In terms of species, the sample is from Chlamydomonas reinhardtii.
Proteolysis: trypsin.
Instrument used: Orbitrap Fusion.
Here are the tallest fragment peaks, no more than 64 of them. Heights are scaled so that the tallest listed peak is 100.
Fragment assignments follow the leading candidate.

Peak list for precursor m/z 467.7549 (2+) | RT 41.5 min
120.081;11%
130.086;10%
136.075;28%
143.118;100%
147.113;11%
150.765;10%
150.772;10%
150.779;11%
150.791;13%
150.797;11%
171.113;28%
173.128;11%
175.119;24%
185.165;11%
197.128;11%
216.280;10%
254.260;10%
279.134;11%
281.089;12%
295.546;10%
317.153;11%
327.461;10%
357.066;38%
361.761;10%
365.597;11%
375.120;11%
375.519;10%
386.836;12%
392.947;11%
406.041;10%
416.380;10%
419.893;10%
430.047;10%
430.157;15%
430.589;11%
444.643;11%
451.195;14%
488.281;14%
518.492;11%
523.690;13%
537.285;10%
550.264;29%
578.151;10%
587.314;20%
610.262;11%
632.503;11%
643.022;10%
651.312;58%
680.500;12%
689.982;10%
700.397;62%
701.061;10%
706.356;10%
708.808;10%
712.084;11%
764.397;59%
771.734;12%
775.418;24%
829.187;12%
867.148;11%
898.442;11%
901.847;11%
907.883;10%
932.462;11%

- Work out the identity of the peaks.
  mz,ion
143.118,a2
171.113,b2
175.119,y1
317.153,y5-H2O^2+
451.195,y3
550.264,y4
587.314,y5-CH4SO
651.312,y5
700.397,y6-CH4SO
764.397,y6

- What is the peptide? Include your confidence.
  AVLTVM(+15.99)ER (prob. 99%)

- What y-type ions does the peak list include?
  y1, y3, y4, y5 and y6.

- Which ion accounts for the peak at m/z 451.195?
  m/z 451.195, ion y3, the last 3 residues (MER), charge 1+.

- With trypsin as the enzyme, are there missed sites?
  Missed sites: 0.